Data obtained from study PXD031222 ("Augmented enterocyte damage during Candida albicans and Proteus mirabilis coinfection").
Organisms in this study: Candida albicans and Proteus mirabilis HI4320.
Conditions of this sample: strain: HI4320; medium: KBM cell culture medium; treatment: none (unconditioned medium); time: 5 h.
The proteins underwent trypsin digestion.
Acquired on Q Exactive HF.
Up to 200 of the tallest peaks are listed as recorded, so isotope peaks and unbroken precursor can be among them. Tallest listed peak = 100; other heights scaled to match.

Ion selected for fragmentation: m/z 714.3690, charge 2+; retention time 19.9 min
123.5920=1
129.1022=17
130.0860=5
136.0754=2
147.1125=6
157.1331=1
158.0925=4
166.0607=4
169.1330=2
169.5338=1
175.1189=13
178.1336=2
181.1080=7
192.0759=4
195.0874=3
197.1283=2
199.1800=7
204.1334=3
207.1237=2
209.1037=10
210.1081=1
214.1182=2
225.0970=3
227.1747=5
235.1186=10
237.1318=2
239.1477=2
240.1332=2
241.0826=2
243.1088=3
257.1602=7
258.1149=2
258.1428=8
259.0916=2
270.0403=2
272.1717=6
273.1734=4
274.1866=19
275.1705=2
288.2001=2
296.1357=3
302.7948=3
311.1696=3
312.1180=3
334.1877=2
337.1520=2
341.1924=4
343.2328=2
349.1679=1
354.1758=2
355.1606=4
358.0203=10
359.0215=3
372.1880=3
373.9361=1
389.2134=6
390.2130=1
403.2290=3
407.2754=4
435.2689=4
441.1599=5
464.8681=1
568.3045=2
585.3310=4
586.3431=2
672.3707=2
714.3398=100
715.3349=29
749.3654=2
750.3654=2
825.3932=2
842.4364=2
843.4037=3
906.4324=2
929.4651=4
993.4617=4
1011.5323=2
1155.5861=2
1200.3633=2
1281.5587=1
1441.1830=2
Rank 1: LLAHSSM[+15.9949]SPVNQK
Estimated confidence: 0.99
Mass error: -0.3 ppm; Share of listed intensity explained: 25%; Cleavages seen: 8 of 12; Protein: Periplasmic oligopeptide-binding protein OppA (oppA, B4EXB0); Location: 185-197; Observed mass: 1426.723 Da; Residues whose order the peaks leave open: A3-H4, S6-M7, P9-V10
Fragment assignments:
129.1022 y1-H2O
130.0860 y1-NH3
147.1125 y1
199.1800 a2
227.1747 b2
257.1602 y2-H2O
258.1428 y2-NH3
275.1705 y2
296.1357 internal AHS
311.1696 internal PVN
372.1880 y3-NH3
389.2134 y3
390.2130 y3 M+1
407.2754 a4
435.2689 b4
568.3045 y5-NH3
585.3310 y5
672.3707 y6
825.3932 b8-H2O
842.4364 y8-CH4SO
843.4037 b8
906.4324 y8
929.4651 y9-CH4SO
993.4617 y9